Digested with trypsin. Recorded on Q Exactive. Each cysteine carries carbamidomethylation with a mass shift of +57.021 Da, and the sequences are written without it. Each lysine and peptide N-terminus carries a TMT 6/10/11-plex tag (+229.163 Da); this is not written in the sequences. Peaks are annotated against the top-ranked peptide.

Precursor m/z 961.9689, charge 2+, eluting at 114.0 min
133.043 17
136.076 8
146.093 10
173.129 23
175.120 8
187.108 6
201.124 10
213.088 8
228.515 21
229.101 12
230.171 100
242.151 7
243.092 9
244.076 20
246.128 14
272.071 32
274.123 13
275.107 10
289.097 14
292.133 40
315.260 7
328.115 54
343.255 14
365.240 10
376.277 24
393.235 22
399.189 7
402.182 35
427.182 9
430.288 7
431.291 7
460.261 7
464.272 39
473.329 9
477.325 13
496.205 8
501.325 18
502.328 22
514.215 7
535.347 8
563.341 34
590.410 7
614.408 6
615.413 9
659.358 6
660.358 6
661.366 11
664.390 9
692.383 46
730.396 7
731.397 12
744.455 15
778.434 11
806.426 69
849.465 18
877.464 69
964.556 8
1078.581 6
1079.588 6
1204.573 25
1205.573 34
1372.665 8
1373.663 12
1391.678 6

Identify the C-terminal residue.
Leucine or isoleucine, written L/I.

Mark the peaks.
immonium C(cam) 133.04; immonium Y 136.08; whole tag 230.17; y2-H2O 274.12; y2 292.13; int(PDD) 328.12; a1 365.24; b1 393.24; y3-H2O 402.18; int(PDDV) 427.18; b2 464.27; int(PDDVS) 514.22; a3 535.35; b3 563.34; a4 664.39; b4 692.38; a5 778.43; b5 806.43; a6 849.47; b6 877.46; b9 1204.57; b9 isotope 1205.57; b11-H2O 1372.67; b11-H2O isotope 1373.66

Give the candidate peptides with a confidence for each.
YAVENAPDDVSIQCL
Match confidence: almost certain, 99%